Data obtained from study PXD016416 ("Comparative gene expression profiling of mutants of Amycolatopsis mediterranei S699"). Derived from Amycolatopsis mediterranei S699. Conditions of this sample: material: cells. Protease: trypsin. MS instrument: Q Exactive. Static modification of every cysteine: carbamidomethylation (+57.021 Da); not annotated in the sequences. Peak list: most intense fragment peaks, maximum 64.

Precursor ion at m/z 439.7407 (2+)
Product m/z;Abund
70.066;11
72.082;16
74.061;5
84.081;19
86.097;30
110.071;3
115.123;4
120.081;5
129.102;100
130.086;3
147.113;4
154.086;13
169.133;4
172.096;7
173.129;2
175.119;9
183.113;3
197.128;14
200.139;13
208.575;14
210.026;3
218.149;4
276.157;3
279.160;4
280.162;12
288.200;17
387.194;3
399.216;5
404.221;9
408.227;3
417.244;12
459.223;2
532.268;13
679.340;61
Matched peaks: y5 at 679.340, imm L/I at 86.097, imm K-NH3 at 84.081, y2 at 288.200, b2 at 200.139, y4 at 532.268, y3 at 417.244, y6(2+) at 404.221, y1 at 175.119, imm F at 120.081, b2-NH3 at 183.113
Likeliest peptide: AKFDELR
Confidence in the match: secure, 99%
Modifications: none; Calculated mass: 877.4658 Da; Error: +1.2 ppm; Explained intensity: 45%; Protein: Peptidase/hydrolase (RAM_25245, A0A9R0NZG3); Location: 298-304